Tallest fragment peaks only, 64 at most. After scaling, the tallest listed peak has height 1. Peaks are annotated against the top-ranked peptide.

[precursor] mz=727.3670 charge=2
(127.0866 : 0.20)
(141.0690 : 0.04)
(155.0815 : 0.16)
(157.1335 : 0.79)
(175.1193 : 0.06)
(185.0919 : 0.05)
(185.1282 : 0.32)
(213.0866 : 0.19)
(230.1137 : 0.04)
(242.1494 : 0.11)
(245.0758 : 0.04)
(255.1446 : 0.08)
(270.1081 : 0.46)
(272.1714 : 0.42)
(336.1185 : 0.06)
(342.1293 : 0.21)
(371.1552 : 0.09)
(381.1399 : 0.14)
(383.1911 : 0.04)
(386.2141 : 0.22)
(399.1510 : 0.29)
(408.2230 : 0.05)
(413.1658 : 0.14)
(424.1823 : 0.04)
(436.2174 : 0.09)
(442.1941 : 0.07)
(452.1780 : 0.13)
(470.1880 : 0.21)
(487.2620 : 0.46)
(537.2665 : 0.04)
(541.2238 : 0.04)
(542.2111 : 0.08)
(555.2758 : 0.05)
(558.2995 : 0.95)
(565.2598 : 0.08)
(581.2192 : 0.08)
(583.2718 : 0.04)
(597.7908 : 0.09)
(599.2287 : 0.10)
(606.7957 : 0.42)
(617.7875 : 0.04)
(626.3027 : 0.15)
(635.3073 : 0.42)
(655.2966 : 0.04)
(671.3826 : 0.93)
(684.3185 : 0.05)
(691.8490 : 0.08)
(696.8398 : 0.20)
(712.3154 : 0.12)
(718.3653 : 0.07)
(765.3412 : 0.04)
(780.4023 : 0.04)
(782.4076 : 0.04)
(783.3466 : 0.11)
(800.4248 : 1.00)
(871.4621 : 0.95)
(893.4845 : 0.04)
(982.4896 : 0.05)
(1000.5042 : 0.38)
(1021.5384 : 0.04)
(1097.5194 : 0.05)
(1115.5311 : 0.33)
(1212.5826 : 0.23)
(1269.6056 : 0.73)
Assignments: 175.1193 y1 +R; 272.1714 y2 +P; 386.2141 y3 +N; 487.2620 y4 +T; 558.2995 y5 +A; 671.3826 y6 +L; 800.4248 y7 +E; 871.4621 y8 +A; 1000.5042 y9 +E; 1115.5311 y10 +D; 1212.5826 y11 +P; 606.7957 y11^2+; 1269.6056 y12 +G; 635.3073 y12^2+; 691.8490 y13^2+ +I; 185.1282 b2 +AI; 242.1494 b3 +G; 583.2718 b6 +PDE; 783.3466 b8 +AE; 255.1446 y2-NH3; 782.4076 y7-H2O; 982.4896 y9-H2O; 1097.5194 y10-H2O; 597.7908 y11-H2O^2+; 626.3027 y12-H2O^2+; 436.2174 b5-H2O; 565.2598 b6-H2O; 765.3412 b8-H2O; 157.1335 a2; 555.2758 a6; 718.3653 parent-H2O^2+; 127.0866 int(GP-CO); 155.0815 int(GP); 185.0919 int(PD-CO); 213.0866 int(PD); 245.0758 int(DE); 270.1081 int(GPD); 342.1293 int(PDE); 383.1911 int(IGPD); 399.1510 int(GPDE); 413.1658 int(PDEA); 542.2111 int(PDEAE); 655.2966 int(PDEAEL)
Likeliest peptide: AIGPDEAELATNPR
Confidence: 99%
Elemental formula: C61H100N18O23 | Monoisotopic mass: 1452.7209 Da | Intensity explained: 88% | Cleavages seen: 13 of 13 | Protein match: Ribosomal RNA small subunit methyltransferase H (rsmH, A1AZK1) | Protein positions: 275-288 | Organism: Paracoccus denitrificans | Order taken from the database: none

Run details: The sample comes from Paracoccus denitrificans SD1. Sample conditions: material: cells. The protease here was trypsin. Tandem mass spectra were obtained on Orbitrap Exploris 480 by means of HCD fragmentation.